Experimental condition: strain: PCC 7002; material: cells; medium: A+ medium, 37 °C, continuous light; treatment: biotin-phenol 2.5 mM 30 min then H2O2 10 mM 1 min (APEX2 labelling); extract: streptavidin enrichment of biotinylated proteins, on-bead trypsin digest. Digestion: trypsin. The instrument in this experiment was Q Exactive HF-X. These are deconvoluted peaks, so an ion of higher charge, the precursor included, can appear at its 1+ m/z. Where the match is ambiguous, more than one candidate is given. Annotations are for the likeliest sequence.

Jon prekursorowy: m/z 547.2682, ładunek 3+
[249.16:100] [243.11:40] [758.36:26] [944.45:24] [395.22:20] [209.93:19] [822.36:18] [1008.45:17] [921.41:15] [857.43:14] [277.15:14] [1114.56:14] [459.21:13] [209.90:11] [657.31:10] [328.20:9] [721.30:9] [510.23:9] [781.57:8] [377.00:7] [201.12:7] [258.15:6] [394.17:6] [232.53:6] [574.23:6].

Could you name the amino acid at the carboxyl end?
Arginine (R)

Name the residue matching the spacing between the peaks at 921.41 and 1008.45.
Difference 87.04, in line with serine (S) (residue mass 87.03).

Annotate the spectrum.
{"a2+": 249.16, "int GQG": 243.11, "y6-CH4SO+": 758.36, "y8-CH4SO+": 944.45, "y3-CH4SO+": 395.22, "y6+": 822.36, "y8+": 1008.45, "y7+": 921.41, "b2+": 277.15, "y10-CH4SO+": 1114.56, "y3+": 459.21, "y5-CH4SO+": 657.31, "y5+": 721.30, "int LS": 201.12, "int GLS": 258.15, "y4+": 574.23}

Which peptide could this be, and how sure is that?
1. YIGQGLSVTFDHM[+15.9949]R, near certain

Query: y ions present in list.
y3, y4, y5, y6, y7 and y8.

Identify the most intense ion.
m/z 249.16, ion a2+, the first 2 residues (YI), charge 1+, minus CO.